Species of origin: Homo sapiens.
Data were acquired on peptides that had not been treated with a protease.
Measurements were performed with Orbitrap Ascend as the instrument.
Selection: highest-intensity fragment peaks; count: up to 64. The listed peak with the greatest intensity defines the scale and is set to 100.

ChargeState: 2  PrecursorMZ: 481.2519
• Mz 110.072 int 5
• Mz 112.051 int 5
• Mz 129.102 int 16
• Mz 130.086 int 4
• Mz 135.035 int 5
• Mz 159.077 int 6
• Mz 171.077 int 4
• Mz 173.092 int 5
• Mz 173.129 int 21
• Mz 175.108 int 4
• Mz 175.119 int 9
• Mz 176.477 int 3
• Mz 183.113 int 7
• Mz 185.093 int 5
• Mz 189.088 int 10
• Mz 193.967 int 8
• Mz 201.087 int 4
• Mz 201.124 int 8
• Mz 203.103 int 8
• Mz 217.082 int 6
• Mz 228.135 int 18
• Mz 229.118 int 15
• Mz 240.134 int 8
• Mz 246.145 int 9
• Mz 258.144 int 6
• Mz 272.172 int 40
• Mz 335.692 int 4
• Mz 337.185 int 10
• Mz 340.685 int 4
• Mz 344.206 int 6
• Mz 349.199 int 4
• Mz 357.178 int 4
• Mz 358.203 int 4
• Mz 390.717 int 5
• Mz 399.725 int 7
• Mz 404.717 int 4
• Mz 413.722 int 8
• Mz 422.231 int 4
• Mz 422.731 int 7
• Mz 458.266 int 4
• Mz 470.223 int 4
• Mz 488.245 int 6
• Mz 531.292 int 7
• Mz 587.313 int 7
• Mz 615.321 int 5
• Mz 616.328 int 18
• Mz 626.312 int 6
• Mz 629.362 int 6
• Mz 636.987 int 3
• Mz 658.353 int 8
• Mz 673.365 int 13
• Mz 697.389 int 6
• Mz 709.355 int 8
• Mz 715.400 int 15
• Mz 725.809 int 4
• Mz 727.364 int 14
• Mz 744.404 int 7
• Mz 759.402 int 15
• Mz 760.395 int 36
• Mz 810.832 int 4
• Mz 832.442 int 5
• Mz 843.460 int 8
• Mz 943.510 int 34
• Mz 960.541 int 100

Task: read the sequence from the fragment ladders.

Precursor m/z = 481.2519, charge = 2+, neutral mass = 960.489 Da.

Here is the y series, read from the C-terminus and starting from water plus a proton (19.018):
y1 175.119: +156.101 = R
y2 272.172: +97.053 = P
y4 488.245: +216.073 = a gap, perhaps D + T, or E + S
y5 587.313: +99.068 = V
y6 658.353: +71.040 = A
y7 759.402: +101.049 = T
MH+ - last y ion: 202.09 = a gap, perhaps A + M, or C + V, or T + T

The steps fix (202.09 Da)TAV(216.073 Da)PR, where a mass stands for residues that they leave open.

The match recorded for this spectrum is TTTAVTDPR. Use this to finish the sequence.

The gap of 202.09 is TT, calculated 202.095.
The gap of 216.073 is TD, calculated 216.075.
The whole peptide comes to 960.488 Da, against 960.489 measured.

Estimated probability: 0.99
Marked peaks: 175.108 (a2), 175.119 (y1), 185.093 (b2-H2O), 203.103 (b2), 272.172 (y2), 357.178 (b4-H2O), 488.245 (y4), 587.313 (y5), 658.353 (y6), 759.402 (y7)